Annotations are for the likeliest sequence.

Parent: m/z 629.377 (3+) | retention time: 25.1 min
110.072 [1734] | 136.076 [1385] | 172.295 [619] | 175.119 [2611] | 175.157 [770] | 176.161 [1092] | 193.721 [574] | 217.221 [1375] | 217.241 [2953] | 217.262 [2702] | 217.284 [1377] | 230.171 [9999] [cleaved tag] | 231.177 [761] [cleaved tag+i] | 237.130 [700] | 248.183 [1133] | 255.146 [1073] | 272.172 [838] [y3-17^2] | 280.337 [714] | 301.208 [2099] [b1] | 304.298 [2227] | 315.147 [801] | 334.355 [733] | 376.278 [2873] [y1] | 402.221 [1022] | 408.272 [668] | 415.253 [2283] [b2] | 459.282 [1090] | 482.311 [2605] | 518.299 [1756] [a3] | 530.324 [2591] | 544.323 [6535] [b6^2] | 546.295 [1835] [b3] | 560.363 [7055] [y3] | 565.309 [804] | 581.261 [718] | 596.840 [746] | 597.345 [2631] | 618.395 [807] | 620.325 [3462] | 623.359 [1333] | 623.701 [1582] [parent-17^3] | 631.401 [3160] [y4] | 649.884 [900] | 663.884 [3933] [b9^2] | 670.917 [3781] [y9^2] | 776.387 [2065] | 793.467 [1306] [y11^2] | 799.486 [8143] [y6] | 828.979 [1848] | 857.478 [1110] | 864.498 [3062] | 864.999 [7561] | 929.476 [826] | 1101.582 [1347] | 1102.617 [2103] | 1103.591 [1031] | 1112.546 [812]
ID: [+229.1629]-ANMPSK[+229.1629]PAAPSK[+229.1629], probability 0.99
Intensity explained: 47%; Cleavages seen: 7 of 11; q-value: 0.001; Organism: Rattus norvegicus; Order not shown by the fragments: P4-K6, P7-A8, P10-S11

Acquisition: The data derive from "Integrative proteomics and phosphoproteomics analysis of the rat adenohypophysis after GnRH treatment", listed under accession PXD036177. Organism(s): Rattus norvegicus. Recorded for this sample: material: adenohypophysis; multiplexed conditions: negative control and GnRH (gonadorelin) treated. Digest: trypsin. The mass spectrometer used was Q Exactive HF, with HCD as the fragmentation method.